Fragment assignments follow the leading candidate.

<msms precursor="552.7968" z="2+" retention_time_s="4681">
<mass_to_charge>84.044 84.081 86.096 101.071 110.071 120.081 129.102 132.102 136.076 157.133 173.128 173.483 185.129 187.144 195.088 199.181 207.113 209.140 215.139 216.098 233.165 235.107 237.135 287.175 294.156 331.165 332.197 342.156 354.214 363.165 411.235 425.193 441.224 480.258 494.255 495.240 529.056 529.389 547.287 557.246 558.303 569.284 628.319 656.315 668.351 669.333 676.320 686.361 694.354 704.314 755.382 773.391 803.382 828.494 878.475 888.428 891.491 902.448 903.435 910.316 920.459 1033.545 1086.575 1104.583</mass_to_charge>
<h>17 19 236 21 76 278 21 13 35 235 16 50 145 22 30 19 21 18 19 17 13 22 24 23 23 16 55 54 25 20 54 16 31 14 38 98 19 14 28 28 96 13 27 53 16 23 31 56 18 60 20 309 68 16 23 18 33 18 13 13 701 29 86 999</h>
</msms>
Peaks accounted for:
84.044 imm. Q-NH3
86.096 imm. L/I
101.071 imm. Q
110.071 imm. H
120.081 imm. F
157.133 a2
185.129 b2
195.088 GH internal
207.113 FS-CO internal
209.140 HV-CO internal
216.098 SQ internal
235.107 FS internal
237.135 HV internal
294.156 GHV internal
332.197 b3
342.156 FGH internal
354.214 y3
363.165 FSQ internal
411.235 y4
441.224 FGHV internal
494.255 b9(2+)
547.287 b5
558.303 y5
669.333 y6-NH3
686.361 y6
694.354 b6
755.382 y7-H2O
773.391 y7
888.428 b8
902.448 y8-H2O
903.435 y8-NH3
920.459 y8
1033.545 y9
1104.583 p
Assignment: ALFSQFGHVV - 99%
Modified residues: none
Chemical formula: C53H77N13O13
Share of listed intensity explained: 81%
Protein's organism: Homo sapiens

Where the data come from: Taxon: Homo sapiens. Peptides analyzed as is, no protease digest. MS instrument: Orbitrap Fusion.